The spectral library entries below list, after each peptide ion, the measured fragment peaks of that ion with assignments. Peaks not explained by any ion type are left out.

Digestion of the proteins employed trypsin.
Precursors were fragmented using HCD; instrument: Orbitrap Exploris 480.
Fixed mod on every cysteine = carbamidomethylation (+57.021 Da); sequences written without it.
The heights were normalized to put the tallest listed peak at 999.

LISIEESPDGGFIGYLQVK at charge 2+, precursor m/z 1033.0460
120.081 167 immonium F
129.102 129 y1-H2O
136.075 142 immonium Y
147.113 115 y1
173.128 201 int. IS-CO
199.180 233 a2
200.139 96 int. QV-CO
201.123 213 int. IS
227.175 267 b2
228.134 109 int. QV
259.092 146 int. EE
296.196 345 b3-H2O
314.207 358 b3
330.166 199 int. SIE
374.239 92 y3
409.280 128 b4-H2O
459.208 185 int. SIEE
487.324 178 y4
707.410 370 y6
1081.604 188 y10
1293.682 999 y12
1380.706 368 y13
1509.757 326 y14
1638.796 158 y15
1639.794 217 y15 isotope
ID confidence: very strong, 99%

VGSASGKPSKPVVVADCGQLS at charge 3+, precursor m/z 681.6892
129.102 384 a2
133.043 363 immonium C(cam)
157.097 335 b2
186.087 288 int. GQ
197.128 513 int. PV
219.134 999 y2
244.129 275 b3
273.156 151 int. SGK
276.065 158 int. DC
296.196 258 int. PVV
297.156 202 b4-H2O
313.187 185 int. KPS
315.166 162 b4
346.118 262 int. CGQ
384.187 171 b5-H2O
587.314 547 b7
597.847 184 b13++
608.375 179 int. PSKPVV
647.381 269 b14++
740.412 635 b16++
771.395 234 b9
820.429 240 b17++
848.934 361 b18++
899.489 320 b10
912.967 844 b19++
1095.611 180 b12
1194.677 278 b13
1293.752 208 b14
ID confidence: very strong, 99%

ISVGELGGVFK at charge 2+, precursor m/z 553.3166
120.081 200 immonium F
129.102 147 y1-H2O
130.086 89 y1-NH3
147.113 94 y1
159.113 127 int. SV-CO
173.128 455 a2
183.113 92 b2-H2O
187.107 94 int. SV
201.123 344 b2
282.181 97 b3-H2O
294.181 230 y2
373.171 74 int. SVGE
393.249 78 y3
450.271 125 y4
507.290 273 y5
620.380 251 y6
749.421 153 y7
806.440 999 y8
905.508 430 y9
974.521 68 y10-H2O
992.539 607 y10
ID confidence: very strong, 99%

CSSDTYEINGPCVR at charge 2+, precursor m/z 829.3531
133.043 249 a1
136.076 101 immonium Y
175.119 242 y1
220.075 310 a2
230.060 102 b2-H2O
248.070 312 b2
304.114 104 int. SDT
317.091 167 b3-H2O
335.103 142 b3
450.129 203 b4
514.243 59 y4-NH3
531.271 190 y4
533.165 117 b5-H2O
551.177 71 b5
588.292 592 y5
685.309 130 y6-NH3
696.231 71 b6-H2O
702.335 999 y6
815.418 771 y7
843.281 71 b7
944.461 779 y8
1107.525 734 y9
1208.570 462 y10
1323.601 350 y11
1392.622 108 y12-H2O
1410.631 443 y12
1497.667 108 y13
ID confidence: very strong, 99%